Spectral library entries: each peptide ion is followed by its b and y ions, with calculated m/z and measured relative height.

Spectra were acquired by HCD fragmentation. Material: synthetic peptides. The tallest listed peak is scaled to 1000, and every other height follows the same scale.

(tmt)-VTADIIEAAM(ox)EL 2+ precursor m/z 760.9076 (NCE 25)
132.102  26 y(1)
261.145  184 y(2)
329.239  53 b(1)
408.180  843 y(3)
430.286  26 b(2)
479.217  263 y(4)
501.323  53 b(3)
550.254  158 y(5)
616.350  237 b(4)
679.297  105 y(6)
729.434  816 b(5)
842.518  895 b(6)
971.561  895 b(7)
1042.598  763 b(8)
1113.635  1000 b(9)
1260.671  211 b(10)

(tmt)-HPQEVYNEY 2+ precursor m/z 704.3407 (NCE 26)
182.081  50 y(1)
311.124  70 y(2)
361.195  700 b(4)++
367.229  570 b(1)
410.729  940 b(5)++
425.167  100 y(3)
464.282  20 b(2)
492.261  350 b(6)++
549.282  650 b(7)++
588.230  80 y(4)
592.340  170 b(3)
613.804  1000 b(8)++
721.383  460 b(4)
820.451  960 b(5)
983.515  560 b(6)
1041.452  60 y(8)
1097.558  240 b(7)
1226.600  70 b(8)

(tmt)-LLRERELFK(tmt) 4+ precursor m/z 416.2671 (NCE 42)
299.866  110 b(5)+++
306.723  130 b(3)++
307.862  20 y(5)+++
342.880  60 b(6)+++
343.254  360 b(1)
371.245  120 b(4)++
376.276  1000 y(1)
380.575  20 b(7)+++
440.605  20 y(8)+++
449.295  30 b(5)++
456.338  130 b(2)
461.290  70 y(5)++
513.817  40 b(6)++
523.344  450 y(2)
525.811  60 y(6)++
612.439  10 b(3)
636.428  60 y(3)
643.893  60 b(8)++
741.482  50 b(4)
765.471  30 y(4)

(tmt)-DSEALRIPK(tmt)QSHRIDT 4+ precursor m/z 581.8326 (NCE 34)
345.197  222 b(1)
451.251  444 b(6)++
556.319  333 b(8)++
561.272  778 b(3)
561.998  222 b(11)+++
588.686  778 y(13)+++
607.346  556 y(8)++
607.684  556 b(12)+++
632.309  556 b(4)
655.873  1000 y(9)++
660.711  333 y(15)+++
712.415  333 y(10)++

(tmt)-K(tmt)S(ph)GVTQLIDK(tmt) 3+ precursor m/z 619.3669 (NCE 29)
294.218  130 b(1)++
376.276  870 y(1)
377.717  710 b(2)++
406.228  190 b(3)++
455.762  1000 b(4)++
491.303  730 y(2)
506.286  140 b(5)++
570.315  400 b(6)++
604.387  970 y(3)
626.857  730 b(7)++
683.399  310 b(8)++
717.471  410 y(4)
740.912  300 b(9)++
845.529  190 y(5)
910.516  40 b(4)
946.577  380 y(6)
1045.646  50 y(7)
1102.667  250 y(8)

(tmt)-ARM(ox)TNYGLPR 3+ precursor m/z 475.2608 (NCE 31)
136.589  32 y(2)++
175.119  585 y(1)
193.132  32 y(3)++
229.158  277 b(2)++
272.172  479 y(2)
301.207  53 b(1)
302.676  74 b(3)++
303.174  117 y(5)++
360.195  64 y(6)++
385.256  192 y(3)
410.221  85 b(5)++
442.277  1000 y(4)
491.753  43 b(6)++
520.263  404 b(7)++
576.805  596 b(8)++
605.341  553 y(5)
719.383  638 y(6)
820.431  245 y(7)
1039.519  53 b(7)

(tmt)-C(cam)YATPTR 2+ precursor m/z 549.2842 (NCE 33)
175.119  860 y(1)
373.219  100 y(3)
390.201  290 b(1)
474.267  100 y(4)
545.304  130 y(5)
553.264  170 b(2)
624.301  310 b(3)
708.367  250 y(6)
725.349  1000 b(4)
923.449  400 b(6)

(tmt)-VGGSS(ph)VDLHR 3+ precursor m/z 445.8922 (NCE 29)
156.593  90 y(2)++
175.119  240 y(1)
213.135  330 y(3)++
270.648  170 y(4)++
312.178  430 y(2)
320.182  50 y(5)++
329.239  70 b(1)
386.260  100 b(2)
425.262  490 y(3)
443.282  530 b(3)
530.314  50 b(4)
540.289  1000 y(4)
639.357  30 y(5)
697.312  10 b(5)
911.407  10 b(7)

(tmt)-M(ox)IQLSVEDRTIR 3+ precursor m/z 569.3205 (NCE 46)
175.119  1000 y(1)
273.180  660 y(4)++
288.203  160 y(2)
330.693  380 y(5)++
377.206  230 b(1)
389.251  340 y(3)
395.214  30 y(6)++
444.749  70 y(7)++
488.265  80 y(8)++
490.290  140 b(2)
544.807  60 y(9)++
545.352  150 y(4)
608.836  60 y(10)++
618.348  140 b(3)
660.379  40 y(5)
665.378  100 y(11)++
789.421  20 y(6)
888.490  30 y(7)
975.522  40 y(8)
1046.575  30 b(7)
1088.606  30 y(9)

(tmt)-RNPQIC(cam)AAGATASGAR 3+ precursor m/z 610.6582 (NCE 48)
175.119  1000 y(1)
193.639  397 b(1)++
246.156  44 y(2)
250.661  309 b(2)++
299.187  309 b(3)++
303.178  147 y(3)
363.216  853 b(4)++
386.271  250 b(1)
390.210  294 y(4)
419.758  177 b(5)++
461.247  279 y(5)
499.774  441 b(6)++
535.292  235 b(7)++
562.294  265 y(6)
570.811  191 b(8)++
597.367  221 b(3)
599.322  397 b(9)++
633.331  132 y(7)
634.840  103 b(10)++
685.364  29 b(11)++
690.353  441 y(8)
725.426  206 b(4)
761.390  323 y(9)
832.427  206 y(10)
838.510  29 b(5)
992.458  162 y(11)
1105.542  44 y(12)
1330.653  29 y(14)

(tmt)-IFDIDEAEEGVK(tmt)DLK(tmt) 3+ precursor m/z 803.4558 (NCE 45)
343.254  520 b(1)
376.276  340 y(1)
481.326  30 y(4)++
489.360  560 y(2)
530.860  20 y(5)++
559.371  60 y(6)++
604.387  180 y(3)
605.350  1000 b(3)
623.892  30 y(7)++
688.414  10 y(8)++
718.434  110 b(4)
723.932  20 y(9)++
788.453  20 y(10)++
833.461  420 b(5)
902.509  10 y(12)++
961.645  70 y(4)
1033.540  90 b(7)
1117.734  40 y(6)
1162.583  70 b(8)
1246.777  20 y(7)
1291.625  30 b(9)
1348.647  40 b(10)